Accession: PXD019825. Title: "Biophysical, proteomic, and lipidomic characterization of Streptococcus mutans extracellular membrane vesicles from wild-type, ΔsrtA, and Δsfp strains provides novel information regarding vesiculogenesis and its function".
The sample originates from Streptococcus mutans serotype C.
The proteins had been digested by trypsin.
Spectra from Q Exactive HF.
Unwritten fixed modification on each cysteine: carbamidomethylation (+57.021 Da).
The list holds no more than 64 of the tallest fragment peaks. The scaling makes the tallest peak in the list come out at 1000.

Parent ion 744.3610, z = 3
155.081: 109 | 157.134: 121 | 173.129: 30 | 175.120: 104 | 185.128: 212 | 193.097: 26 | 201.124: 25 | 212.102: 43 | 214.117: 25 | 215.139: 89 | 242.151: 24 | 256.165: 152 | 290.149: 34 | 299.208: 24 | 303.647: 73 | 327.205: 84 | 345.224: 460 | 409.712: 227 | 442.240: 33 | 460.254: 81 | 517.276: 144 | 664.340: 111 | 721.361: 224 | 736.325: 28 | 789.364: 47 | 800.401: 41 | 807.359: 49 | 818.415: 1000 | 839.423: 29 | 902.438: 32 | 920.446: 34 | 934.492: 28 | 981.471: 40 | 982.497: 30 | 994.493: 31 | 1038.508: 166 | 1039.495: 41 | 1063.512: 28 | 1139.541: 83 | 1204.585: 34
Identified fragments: 155.081 -> PG internal | 157.134 -> a2 | 173.129 -> SL-28 internal | 175.120 -> y1 | 185.128 -> b2 | 201.124 -> SL internal | 214.117 -> AAA internal | 256.165 -> b3 | 290.149 -> AAF internal | 299.208 -> a4 | 327.205 -> b4 | 345.224 -> y3 | 409.712 -> y8^2 | 442.240 -> y4-18 | 460.254 -> y4 | 517.276 -> y5 | 664.340 -> y6 | 721.361 -> y7 | 789.364 -> b8-18 | 807.359 -> b8 | 818.415 -> y8 | 902.438 -> b9-18 | 920.446 -> b9 | 981.471 -> y9 | 1038.508 -> y10 | 1139.541 -> y11
First choice: LAAAFMDSLATTGYPGFGN[+0.9840]GLR (near certain)
Modifications: deamidation on N19
Calculated mass: 2230.0729 Da
Precursor mass error: -5.2 ppm
Share of listed intensity explained: 87%
Bond coverage: 15 of 21
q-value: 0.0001
From protein: Alpha-1,4 glucan phosphorylase (IGS65_001035, A0AAX1K3M9)
Location: 120-141
Species: Streptococcus mutans
Observed mass: 2230.061 Da
Order not shown by the fragments: L1-A2, F5-S8, A10-T11, G20-L21